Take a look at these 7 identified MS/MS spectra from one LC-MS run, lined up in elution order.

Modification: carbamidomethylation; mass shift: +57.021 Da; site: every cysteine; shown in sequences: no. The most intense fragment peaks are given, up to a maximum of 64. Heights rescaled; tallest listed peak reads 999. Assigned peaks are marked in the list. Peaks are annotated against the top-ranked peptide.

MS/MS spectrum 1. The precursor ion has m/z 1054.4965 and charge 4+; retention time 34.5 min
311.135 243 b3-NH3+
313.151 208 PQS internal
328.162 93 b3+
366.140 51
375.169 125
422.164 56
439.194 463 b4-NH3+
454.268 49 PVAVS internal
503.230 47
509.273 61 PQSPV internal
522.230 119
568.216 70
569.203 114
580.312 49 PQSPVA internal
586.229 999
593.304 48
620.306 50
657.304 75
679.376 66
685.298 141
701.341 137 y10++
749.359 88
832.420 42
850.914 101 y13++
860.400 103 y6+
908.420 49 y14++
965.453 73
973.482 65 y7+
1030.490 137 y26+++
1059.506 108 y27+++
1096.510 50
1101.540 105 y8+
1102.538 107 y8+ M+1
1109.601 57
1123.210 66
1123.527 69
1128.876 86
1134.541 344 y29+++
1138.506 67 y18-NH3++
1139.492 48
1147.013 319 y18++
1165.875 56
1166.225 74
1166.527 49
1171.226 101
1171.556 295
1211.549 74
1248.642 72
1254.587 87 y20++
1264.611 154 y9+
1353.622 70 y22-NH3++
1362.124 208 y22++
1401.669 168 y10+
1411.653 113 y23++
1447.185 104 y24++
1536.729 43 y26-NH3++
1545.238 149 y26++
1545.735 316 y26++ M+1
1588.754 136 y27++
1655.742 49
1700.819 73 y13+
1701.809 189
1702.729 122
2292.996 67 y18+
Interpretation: QAQQMVQPQSPVAVSQSKPGCYDNGKHYQINQQWER, good
Elemental formula: C180H276N56O58S2
Protein match: Fibronectin (FN1, P02751)
Location: 32-67
Residues the ladder does not order: Q1-Q3, Q4-Q7, P8-Q9, P11-V12, S15-Q16, S17-K18, P19-Y22, N24-K26, N31-R36

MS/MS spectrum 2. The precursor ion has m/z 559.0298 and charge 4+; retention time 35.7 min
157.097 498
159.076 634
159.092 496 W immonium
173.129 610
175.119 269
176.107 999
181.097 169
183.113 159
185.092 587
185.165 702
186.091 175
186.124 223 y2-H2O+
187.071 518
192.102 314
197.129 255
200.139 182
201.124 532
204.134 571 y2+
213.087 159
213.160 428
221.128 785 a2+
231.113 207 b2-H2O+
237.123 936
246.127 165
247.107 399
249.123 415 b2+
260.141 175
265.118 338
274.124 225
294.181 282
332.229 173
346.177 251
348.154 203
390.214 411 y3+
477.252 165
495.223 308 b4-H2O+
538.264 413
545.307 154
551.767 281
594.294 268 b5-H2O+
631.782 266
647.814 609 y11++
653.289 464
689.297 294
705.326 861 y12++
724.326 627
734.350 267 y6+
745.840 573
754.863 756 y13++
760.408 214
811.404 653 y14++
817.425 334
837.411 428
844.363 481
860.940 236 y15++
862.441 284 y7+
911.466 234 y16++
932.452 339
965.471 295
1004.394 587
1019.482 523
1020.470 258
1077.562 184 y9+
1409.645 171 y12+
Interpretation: FTYTVLVDGCSKKTNEWGK, firm
Elemental formula: C100H153N25O31S
Protein match: Collagen alpha-2(I) chain (COL1A2, P08123)
Location: 1308-1326
Residues the ladder does not order: F1-T2, G9-C10, S11-K12, T14-E16, G18-K19
Probable second peptide in the scan: GELDCHQLADSFRE/3 at m/z 559.58, with b2+ = 187.071; y4+ = 538.264; y5+ = 653.289; y6+ = 724.326; y7+ = 837.411; y8+ = 965.471

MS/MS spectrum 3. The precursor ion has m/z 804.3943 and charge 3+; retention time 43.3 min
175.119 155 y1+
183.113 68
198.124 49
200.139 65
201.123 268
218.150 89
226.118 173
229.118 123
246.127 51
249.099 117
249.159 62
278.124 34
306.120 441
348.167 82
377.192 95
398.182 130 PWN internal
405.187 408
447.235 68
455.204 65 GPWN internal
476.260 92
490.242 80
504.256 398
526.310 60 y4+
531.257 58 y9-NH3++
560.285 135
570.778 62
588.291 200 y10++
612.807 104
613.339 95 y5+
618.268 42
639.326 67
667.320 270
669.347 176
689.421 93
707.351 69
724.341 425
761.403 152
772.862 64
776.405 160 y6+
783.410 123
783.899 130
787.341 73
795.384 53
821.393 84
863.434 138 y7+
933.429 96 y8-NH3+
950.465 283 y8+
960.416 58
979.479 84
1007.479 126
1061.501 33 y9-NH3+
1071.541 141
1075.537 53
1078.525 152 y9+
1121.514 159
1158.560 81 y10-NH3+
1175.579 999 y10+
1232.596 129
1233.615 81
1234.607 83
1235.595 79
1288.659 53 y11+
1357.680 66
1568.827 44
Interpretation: (+42.01)-QHVVYGPWNLPQSSYSHLTR, good
Elemental formula: C110H159N31O31
Protein match: Extracellular matrix protein 1 (ECM1, Q16610)
Location: 186-205
Residues the ladder does not order: Q1-N9, H17-T19

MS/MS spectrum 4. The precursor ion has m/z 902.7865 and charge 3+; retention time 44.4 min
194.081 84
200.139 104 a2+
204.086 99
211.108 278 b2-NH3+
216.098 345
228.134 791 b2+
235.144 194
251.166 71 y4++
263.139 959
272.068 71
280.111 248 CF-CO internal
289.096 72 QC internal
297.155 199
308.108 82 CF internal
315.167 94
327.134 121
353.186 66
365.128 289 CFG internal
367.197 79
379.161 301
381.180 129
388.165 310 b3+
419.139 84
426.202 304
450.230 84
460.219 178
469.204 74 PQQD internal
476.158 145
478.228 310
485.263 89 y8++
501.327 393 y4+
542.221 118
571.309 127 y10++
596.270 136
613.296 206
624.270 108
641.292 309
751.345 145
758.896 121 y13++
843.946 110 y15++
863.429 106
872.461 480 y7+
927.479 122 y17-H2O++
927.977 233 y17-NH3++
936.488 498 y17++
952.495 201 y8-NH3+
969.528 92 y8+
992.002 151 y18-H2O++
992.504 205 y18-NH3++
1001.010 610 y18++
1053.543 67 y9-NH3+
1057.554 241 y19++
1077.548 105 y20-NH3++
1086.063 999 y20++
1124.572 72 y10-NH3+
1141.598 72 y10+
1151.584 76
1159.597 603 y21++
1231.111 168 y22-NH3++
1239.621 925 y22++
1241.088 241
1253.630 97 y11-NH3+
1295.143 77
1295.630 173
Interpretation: VQCFGLEQGGLFVEATPQQDIGRR at M+1, good
Elemental formula: C117H185N35O37S
Protein match: Meteorin-like protein (METRNL, Q641Q3)
Location: 141-164
Residues the ladder does not order: V1-Q2, Q8-G9, G10-L11, F12-E14, A15-T16, Q18-D20, I21-R24

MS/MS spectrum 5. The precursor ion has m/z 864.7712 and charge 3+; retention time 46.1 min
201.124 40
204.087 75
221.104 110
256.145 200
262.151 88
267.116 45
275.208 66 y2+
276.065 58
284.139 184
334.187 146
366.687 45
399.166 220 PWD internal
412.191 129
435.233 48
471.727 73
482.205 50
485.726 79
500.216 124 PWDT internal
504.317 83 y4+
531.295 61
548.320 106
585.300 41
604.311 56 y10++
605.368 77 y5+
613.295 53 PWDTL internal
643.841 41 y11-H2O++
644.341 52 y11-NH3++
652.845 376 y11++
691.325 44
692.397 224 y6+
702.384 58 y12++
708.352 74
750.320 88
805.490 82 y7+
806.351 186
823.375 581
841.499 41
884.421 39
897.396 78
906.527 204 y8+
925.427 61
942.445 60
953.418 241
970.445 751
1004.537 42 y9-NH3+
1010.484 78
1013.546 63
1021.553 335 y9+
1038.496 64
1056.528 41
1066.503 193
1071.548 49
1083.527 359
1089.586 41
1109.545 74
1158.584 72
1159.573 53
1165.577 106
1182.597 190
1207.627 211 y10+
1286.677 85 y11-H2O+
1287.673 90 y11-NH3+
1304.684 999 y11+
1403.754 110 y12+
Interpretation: (+42.01)-M(+15.99)HITLCDFIVPWDTLSTTQKK, good
Elemental formula: C116H182N28O35S2
Protein match: Metalloproteinase inhibitor 2 (TIMP2, P16035)
Location: 122-142
Residues the ladder does not order: M1-I9, T18-Q19

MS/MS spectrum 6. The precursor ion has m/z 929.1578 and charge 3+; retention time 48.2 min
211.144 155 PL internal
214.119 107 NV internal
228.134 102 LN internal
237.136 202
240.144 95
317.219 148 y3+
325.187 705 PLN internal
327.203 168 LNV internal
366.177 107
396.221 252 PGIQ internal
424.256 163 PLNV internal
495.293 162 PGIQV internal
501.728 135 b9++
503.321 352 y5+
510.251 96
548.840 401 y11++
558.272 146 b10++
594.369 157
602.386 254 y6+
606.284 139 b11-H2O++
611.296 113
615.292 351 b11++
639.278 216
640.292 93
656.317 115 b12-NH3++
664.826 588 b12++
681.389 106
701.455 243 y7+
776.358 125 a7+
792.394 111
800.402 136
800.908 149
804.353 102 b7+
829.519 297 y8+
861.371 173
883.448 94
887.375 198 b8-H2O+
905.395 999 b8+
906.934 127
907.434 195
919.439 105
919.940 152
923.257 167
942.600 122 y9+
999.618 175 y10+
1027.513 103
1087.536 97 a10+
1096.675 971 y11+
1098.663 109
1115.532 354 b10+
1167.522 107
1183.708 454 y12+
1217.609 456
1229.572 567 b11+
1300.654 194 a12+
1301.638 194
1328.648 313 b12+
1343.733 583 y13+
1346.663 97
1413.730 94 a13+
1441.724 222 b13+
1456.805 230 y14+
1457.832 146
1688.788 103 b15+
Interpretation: SDTQRDTTPLNVLCSPGIQVVSVGIK at M+1, good
Elemental formula: C118H202N34O41S
Protein match: Collagen alpha-1(VI) chain (COL6A1, P12109)
Location: 732-757
Residues the ladder does not order: S1-T7, S22-V23, G24-K26

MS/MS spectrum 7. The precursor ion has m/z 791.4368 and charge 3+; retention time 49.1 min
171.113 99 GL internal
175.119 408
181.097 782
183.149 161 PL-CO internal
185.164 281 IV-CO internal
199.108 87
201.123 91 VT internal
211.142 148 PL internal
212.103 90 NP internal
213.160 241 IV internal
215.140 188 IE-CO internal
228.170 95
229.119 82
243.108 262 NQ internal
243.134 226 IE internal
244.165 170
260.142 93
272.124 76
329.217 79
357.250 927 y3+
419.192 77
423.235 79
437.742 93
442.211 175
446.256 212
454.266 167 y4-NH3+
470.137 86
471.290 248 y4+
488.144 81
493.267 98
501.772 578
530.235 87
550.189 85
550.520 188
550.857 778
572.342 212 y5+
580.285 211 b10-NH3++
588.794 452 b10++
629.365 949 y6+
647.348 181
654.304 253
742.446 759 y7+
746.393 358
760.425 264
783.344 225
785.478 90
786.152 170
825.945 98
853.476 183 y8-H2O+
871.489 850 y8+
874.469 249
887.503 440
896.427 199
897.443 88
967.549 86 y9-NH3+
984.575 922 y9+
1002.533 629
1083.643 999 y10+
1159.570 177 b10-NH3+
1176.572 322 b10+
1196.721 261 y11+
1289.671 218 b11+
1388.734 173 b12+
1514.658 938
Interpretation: (+43.01)-KVTFNGLNQMIVIELGTNPLK, good
Elemental formula: C106H178N28O31S
Protein match: Decorin (DCN, P07585)
Location: 167-187
Residues the ladder does not order: K1-M10, P19-K21

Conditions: organism=Homo sapiens. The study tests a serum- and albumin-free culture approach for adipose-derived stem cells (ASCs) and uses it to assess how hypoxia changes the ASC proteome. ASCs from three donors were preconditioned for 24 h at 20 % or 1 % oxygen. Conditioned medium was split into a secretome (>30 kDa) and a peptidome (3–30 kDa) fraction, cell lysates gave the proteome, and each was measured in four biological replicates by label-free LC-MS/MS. Recorded for this sample: strain: primary adipose-derived stem cells; medium: StemPro E8 serum- and albumin-free medium; time: 24 h preconditioning; method: nanoUPLC C18 reversed phase, Q Exactive Plus, positive mode, label-free. The peptides result from digestion with trypsin. Fragmentation was carried out by HCD.